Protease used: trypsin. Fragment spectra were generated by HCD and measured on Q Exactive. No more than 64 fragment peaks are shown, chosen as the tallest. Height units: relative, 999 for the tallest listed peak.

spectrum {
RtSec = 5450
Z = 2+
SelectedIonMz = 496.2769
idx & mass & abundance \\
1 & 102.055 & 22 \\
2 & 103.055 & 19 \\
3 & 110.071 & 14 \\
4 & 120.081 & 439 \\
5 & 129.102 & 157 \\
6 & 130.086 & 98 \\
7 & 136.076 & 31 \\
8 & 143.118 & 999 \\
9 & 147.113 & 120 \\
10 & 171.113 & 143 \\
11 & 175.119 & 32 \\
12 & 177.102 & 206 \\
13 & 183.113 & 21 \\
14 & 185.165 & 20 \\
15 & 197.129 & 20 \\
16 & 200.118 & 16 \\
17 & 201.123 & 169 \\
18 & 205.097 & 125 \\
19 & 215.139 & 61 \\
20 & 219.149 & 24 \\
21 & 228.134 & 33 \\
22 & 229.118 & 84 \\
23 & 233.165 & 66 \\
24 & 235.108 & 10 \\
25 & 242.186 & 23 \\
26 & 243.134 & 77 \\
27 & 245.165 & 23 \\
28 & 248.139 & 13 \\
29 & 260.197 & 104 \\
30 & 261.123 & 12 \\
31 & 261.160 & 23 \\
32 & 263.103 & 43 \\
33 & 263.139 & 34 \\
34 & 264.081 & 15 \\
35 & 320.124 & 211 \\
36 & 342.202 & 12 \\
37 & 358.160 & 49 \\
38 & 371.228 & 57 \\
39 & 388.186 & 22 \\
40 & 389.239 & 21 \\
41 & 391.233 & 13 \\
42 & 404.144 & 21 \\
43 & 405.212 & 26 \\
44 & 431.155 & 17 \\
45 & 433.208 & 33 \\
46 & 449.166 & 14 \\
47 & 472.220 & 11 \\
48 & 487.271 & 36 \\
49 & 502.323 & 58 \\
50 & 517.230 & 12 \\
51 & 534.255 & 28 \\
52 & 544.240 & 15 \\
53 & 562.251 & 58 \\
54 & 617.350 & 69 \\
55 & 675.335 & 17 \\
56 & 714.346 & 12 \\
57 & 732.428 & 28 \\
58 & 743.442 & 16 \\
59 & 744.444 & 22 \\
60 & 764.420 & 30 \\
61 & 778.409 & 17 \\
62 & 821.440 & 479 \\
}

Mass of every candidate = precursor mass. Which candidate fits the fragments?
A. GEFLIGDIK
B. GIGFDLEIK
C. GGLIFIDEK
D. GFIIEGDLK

B - GIGFDLEIK.

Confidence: very strong
What each peak is: Imm-E at 102.06, Imm-F at 120.08, y1-H2O+ at 129.10, y1-NH3+ at 130.09, a2+ at 143.12, y1+ at 147.11, b2+ at 171.11, int. GF-CO at 177.10, int. DL-CO at 201.12, int. GF at 205.10, int. LE-CO at 215.14, b3+ at 228.13, int. DL at 229.12, int. FD-CO at 235.11, y2-H2O+ at 242.19, int. LE at 243.13, y2+ at 260.20, int. FD at 263.10, int. GFD at 320.12, int. DLE at 358.16, y3-H2O+ at 371.23, y3+ at 389.24, int. IGFD at 433.21, b5-H2O+ at 472.22, precursor-H2O++ at 487.27, y4+ at 502.32, y5+ at 617.35, b7-H2O+ at 714.35, y6+ at 764.42, y7+ at 821.44